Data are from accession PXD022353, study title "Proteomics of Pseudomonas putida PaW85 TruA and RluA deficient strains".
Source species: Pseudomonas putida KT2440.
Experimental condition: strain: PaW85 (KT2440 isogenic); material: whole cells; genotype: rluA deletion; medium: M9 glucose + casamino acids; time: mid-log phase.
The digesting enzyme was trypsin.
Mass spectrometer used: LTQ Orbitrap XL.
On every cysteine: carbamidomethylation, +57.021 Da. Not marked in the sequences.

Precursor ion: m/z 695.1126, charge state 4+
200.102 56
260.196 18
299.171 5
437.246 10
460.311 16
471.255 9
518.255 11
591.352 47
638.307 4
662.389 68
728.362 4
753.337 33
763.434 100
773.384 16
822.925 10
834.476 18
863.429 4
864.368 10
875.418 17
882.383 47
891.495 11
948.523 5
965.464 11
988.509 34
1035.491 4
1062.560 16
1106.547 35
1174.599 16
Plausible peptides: {"AQVEKDGFIWKDGAVAGGGGATAMTVLK": "very strong, 99%"}
Modified residues: none | Theoretical neutral mass: 2776.4218 Da | Bonds covered: 17 of 27 | Protein match: Mannose/glucose ABC transporter, glucose-binding periplasmic protein (gtsA, Q88P38)
Peak annotations:
b2 200.102
y2 260.196
b3 299.171
y9-H2O++ 437.246
y4 460.311
y5 591.352
y6 662.389
b7 728.362
y7 763.434
b14++ 773.384
b15++ 822.925
y8 834.476
b8 875.418
y9 891.495
y10 948.523
b9 988.509
y12 1062.560
b10 1174.599